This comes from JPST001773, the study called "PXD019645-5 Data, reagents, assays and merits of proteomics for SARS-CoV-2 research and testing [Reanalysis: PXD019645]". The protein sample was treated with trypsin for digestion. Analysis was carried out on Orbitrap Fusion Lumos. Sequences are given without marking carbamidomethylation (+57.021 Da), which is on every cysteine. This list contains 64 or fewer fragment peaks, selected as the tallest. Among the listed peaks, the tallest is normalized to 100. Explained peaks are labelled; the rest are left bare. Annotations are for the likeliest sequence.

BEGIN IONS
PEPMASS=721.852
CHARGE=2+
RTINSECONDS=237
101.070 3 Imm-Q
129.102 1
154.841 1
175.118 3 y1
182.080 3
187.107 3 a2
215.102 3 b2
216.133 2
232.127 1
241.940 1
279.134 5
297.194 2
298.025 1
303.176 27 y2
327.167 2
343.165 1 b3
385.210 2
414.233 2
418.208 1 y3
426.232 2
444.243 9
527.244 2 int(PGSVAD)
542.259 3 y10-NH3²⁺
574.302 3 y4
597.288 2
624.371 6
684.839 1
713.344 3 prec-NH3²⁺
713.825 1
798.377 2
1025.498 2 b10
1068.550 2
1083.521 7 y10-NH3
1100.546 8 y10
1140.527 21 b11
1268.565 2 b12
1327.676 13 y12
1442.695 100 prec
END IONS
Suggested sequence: DVQPGSVADRDQR
Confidence: 0.99
Modifications: none
Molecular formula: C57H95N21O23
Monoisotopic mass: 1441.6910 Da
Share of listed intensity explained: 81%
Cleavages seen: 7 of 12
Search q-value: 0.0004
Measured neutral mass: 1441.689 Da
Residues whose order the peaks leave open: P4-D9